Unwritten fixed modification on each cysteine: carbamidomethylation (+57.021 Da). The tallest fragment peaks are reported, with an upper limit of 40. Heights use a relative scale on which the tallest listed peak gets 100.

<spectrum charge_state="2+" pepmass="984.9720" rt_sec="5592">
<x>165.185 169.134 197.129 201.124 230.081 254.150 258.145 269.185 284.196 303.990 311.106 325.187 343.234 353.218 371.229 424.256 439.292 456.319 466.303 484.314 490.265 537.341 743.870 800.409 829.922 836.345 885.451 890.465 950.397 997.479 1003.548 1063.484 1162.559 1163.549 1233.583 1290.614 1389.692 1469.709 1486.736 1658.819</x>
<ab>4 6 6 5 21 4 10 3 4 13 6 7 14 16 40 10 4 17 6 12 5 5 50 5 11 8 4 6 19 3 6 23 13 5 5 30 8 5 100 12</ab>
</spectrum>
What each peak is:
890.465  y7
1003.548  y8 +I
1658.819  y14
829.922  y14++
311.106  b2 +YM(ox)
ID: YM(ox)PEDSNLILEDVTWK (tentative, 60%)
Further peaks fit a co-eluting peptide: ISLGLPVGAVINCADNTGAK, charge 2, m/z 985.52; its peaks: b2 201.124, b4 371.229, b5 484.314, y5 490.265, y9 950.397, y10 1063.484, y11 1162.559, y13 1290.614, y14 1389.692, y15 1486.736

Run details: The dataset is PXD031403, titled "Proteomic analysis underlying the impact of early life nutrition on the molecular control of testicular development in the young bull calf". The biological source of the sample is Bos taurus. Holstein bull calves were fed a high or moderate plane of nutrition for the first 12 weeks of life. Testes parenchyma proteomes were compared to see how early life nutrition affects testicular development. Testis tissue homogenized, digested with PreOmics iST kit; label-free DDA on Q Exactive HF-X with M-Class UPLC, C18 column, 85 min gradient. Sample conditions: material: testes parenchyma. Proteins were proteolysed with trypsin. Fragmentation = HCD.